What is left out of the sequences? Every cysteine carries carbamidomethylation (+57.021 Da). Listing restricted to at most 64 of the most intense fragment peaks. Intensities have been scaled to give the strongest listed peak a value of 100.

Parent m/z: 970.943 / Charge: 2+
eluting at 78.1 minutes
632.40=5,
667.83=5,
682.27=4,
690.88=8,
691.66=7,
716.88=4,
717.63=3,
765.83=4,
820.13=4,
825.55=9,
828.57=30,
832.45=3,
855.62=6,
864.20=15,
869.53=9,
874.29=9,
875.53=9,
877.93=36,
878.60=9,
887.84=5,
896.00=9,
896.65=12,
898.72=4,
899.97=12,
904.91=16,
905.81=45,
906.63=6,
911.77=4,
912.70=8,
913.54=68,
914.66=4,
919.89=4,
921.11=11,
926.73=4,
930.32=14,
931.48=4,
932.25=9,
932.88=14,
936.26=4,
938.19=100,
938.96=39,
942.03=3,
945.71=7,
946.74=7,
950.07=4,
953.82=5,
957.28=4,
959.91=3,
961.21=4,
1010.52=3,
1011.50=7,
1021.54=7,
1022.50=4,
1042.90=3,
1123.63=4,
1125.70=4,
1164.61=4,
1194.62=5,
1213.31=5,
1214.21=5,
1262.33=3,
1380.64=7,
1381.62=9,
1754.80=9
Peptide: AAT(ph)PPNPSNPADSAGNLVAP
Match confidence: 0.50
Also possible: AATPPNPS(ph)NPADSAGNLVAP [0.40]
The site of the modification is ambiguous.
Source protein: BAG family molecular chaperone regulator 3 (Bag3, Q9JLV1)
Fragment matches for the leading candidate:
632.40=5 (b6),
667.83=5 (none),
682.27=4 (none),
690.88=8 (none),
691.66=7 (none),
716.88=4 (none),
717.63=3 (none),
765.83=4 (none),
820.13=4 (none),
825.55=9 (y9-H2O),
828.57=30 (none),
832.45=3 (b9-H3PO4),
855.62=6 (none),
864.20=15 (none),
869.53=9 (none),
874.29=9 (none),
875.53=9 (none),
877.93=36 (none),
878.60=9 (none),
887.84=5 (none),
896.00=9 (none),
896.65=12 (none),
898.72=4 (none),
899.97=12 (none),
904.91=16 (none),
905.81=45 (none),
906.63=6 (none),
911.77=4 (none),
912.70=8 (none),
913.54=68 (b9-NH3),
914.66=4 (b9-NH3+i),
919.89=4 (none),
921.11=11 (none),
926.73=4 (none),
930.32=14 (b9),
931.48=4 (b9+i),
932.25=9 (none),
932.88=14 (none),
936.26=4 (none),
938.19=100 (none),
938.96=39 (none),
942.03=3 (none),
945.71=7 (none),
946.74=7 (none),
950.07=4 (none),
953.82=5 (none),
957.28=4 (none),
959.91=3 (none),
961.21=4 (none),
1010.52=3 (b10-NH3),
1011.50=7 (y11),
1021.54=7 (none),
1022.50=4 (none),
1042.90=3 (none),
1123.63=4 (none),
1125.70=4 (y12),
1164.61=4 (none),
1194.62=5 (y13-H2O),
1213.31=5 (b12),
1214.21=5 (none),
1262.33=3 (none),
1380.64=7 (none),
1381.62=9 (none),
1754.80=9 (b18)

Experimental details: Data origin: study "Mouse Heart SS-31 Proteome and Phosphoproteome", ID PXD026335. Sampled organism(s): Mus musculus. Sample details: material: heart; extract: phosphopeptide enrichment (Fe-IMAC); method: LTQ Orbitrap Velos, CID ion trap MS/MS. Enzymatic digestion was performed using trypsin. These are CID spectra. Fragment m/z values are accurate only to about 0.5.